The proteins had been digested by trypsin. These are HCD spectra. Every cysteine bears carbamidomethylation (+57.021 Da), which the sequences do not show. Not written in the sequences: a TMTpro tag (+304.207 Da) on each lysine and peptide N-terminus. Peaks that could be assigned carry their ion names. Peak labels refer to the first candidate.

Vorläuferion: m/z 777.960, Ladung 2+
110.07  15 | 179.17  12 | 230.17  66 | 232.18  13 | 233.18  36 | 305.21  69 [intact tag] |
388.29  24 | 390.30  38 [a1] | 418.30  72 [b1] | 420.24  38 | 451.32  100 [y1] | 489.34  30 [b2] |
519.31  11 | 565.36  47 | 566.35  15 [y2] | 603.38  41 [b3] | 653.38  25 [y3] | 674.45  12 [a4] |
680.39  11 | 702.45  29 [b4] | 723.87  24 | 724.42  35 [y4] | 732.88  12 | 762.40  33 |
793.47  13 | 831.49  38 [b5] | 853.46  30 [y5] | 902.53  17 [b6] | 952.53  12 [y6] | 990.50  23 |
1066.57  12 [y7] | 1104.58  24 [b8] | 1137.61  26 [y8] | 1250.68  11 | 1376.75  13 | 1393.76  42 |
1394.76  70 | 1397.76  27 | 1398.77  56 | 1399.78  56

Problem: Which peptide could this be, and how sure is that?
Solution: IANVEASDK
Posterior probability: 0.90

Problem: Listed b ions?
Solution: b1, b2, b3, b4, b5, b6 and b8.

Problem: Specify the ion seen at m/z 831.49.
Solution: The signal at m/z 831.49 corresponds to b5, namely the first 5 residues (IANVE), charge 1+.

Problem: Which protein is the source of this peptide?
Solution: Contactin-1 (CNTN1, Q12860, Homo sapiens), residues 198 to 206.